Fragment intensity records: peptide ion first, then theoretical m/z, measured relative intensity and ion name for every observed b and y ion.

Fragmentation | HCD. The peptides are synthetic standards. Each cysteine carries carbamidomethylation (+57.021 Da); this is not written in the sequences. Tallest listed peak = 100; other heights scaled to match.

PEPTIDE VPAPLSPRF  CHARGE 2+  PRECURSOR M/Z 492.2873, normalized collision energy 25
1) 197.128 24 b2
2) 268.166 25 b3
3) 358.708 70 y6++
4) 394.227 17 y7++
5) 419.240 4 y3
6) 442.753 100 y8++
7) 478.302 1 b5
8) 506.272 8 y4
9) 619.356 7 y5
10) 716.409 83 y6
11) 787.446 46 y7
12) 884.499 13 y8

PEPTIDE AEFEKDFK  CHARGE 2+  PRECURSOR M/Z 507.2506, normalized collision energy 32
1) 147.113 25 y1
2) 201.087 55 b2
3) 294.181 100 y2
4) 348.155 7 b3
5) 407.211 27 y6++
6) 409.208 19 y3
7) 471.732 7 y7++
8) 477.198 7 b4
9) 537.303 29 y4
10) 666.346 30 y5
11) 720.320 43 b6
12) 813.414 85 y6
13) 867.388 4 b7
14) 942.457 11 y7

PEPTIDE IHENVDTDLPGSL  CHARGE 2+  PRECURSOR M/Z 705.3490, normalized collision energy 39
1) 110.071 19 imm H
2) 132.102 21 y1
3) 219.134 43 y2
4) 251.150 78 b2
5) 276.155 11 y3
6) 373.208 100 y4
7) 380.193 54 b3
8) 486.292 2 y5
9) 494.236 29 b4
10) 593.304 31 b5
11) 708.331 19 b6
12) 809.379 3 b7
13) 924.406 49 b8
14) 1037.490 9 b9

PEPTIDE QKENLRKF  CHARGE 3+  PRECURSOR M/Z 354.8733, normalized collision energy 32
1) 166.086 100 y1
2) 294.181 35 y2
3) 339.208 24 y5++
4) 385.219 65 b6++
5) 403.730 20 y6++
6) 449.267 63 b7++
7) 450.282 91 y3
8) 563.366 59 y4
9) 677.409 46 y5
10) 769.432 13 b6
11) 806.452 33 y6

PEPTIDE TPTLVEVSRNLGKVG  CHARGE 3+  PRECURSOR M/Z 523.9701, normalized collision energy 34
1) 175.108 43 y2
2) 199.108 99 b2
3) 294.179 22 y6++
4) 300.155 20 b3
5) 303.203 11 y3
6) 360.224 13 y4
7) 413.239 12 b4
8) 415.746 8 y8++
9) 465.280 36 y9++
10) 492.280 39 b9++
11) 512.308 9 b5
12) 529.801 56 y10++
13) 549.301 8 b10++
14) 579.336 100 y11++
15) 635.878 68 y12++
16) 641.350 5 b6
17) 686.401 75 y13++
18) 734.928 11 y14++
19) 743.452 5 y7
20) 830.484 27 y8
21) 929.553 28 y9
22) 983.552 44 b9
23) 1058.595 41 y10
24) 1157.664 25 y11

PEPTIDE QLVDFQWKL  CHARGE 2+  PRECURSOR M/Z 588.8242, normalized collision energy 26
1) 132.102 14 y1
2) 242.150 35 b2
3) 260.197 43 y2
4) 341.218 15 b3
5) 446.276 36 y3
6) 456.245 2 b4
7) 468.253 12 y7++
8) 523.277 13 b8++
9) 574.335 22 y4
10) 603.314 4 b5
11) 721.403 44 y5
12) 731.372 5 b6
13) 836.430 100 y6
14) 917.452 7 b7
15) 935.499 94 y7
16) 1048.583 9 y8